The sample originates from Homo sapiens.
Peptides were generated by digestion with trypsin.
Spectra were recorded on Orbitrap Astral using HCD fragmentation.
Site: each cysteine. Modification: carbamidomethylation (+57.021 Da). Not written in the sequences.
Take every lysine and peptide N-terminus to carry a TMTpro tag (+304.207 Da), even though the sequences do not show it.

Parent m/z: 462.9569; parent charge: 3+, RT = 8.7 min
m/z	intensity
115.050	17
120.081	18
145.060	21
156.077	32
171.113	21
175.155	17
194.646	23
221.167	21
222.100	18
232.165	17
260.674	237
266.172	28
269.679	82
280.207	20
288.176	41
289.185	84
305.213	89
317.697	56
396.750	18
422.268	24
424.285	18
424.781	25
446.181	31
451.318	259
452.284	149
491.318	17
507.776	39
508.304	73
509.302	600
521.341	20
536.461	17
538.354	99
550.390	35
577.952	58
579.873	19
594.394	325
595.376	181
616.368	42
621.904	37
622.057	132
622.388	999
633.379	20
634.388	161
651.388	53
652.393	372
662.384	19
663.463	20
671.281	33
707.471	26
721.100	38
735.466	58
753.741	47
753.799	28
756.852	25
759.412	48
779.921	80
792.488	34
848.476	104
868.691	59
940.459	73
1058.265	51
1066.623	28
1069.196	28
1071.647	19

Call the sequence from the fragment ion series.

The neutral mass is 1385.849 Da for the 3+ precursor at m/z 462.9569.

Series: y; read from: C-terminus; start: water plus a proton (19.018):
y1 451.318: +432.300 = K(+304.21)
y2 538.354: +87.036 = S
y3 595.376: +57.022 = G
y4 652.393: +57.017 = G
What remains between the final y ion and the whole peptide (MH+)? 734.46 = residues not identified by this step

In the b series, reading runs from the N-terminus and begins at a proton (1.007):
b1 452.284: +451.277 = F with the terminal +304.21
b2 509.302: +57.018 = G
b3 622.388: +113.086 = L/I
b4 735.466: +113.078 = L/I
b5 792.488: +57.022 = G
Gap between the last b ion and the whole peptide (MH+, less water): 576.36 = residues not identified by this step

The matched sequence, FGLLGGSK, has a theoretical mass of 1385.853 Da. The masses do not tell L from I, so that choice is not read from the ladders.

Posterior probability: 0.99
Assignments: 115.050 (internal GG) | 120.081 (F immonium) | 145.060 (internal GS) | 171.113 (internal GL) | 260.674 (y2-H2O 2+) | 269.679 (y2 2+) | 289.185 (y3-H2O 2+) | 305.213 (whole tag) | 317.697 (y4-H2O 2+) | 424.285 (a1) | 451.318 (y1) | 452.284 (b1) | 509.302 (b2) | 538.354 (y2) | 594.394 (a3) | 595.376 (y3) | 622.388 (b3) | 634.388 (y4-H2O) | 652.393 (y4) | 707.471 (a4) | 735.466 (b4) | 792.488 (b5)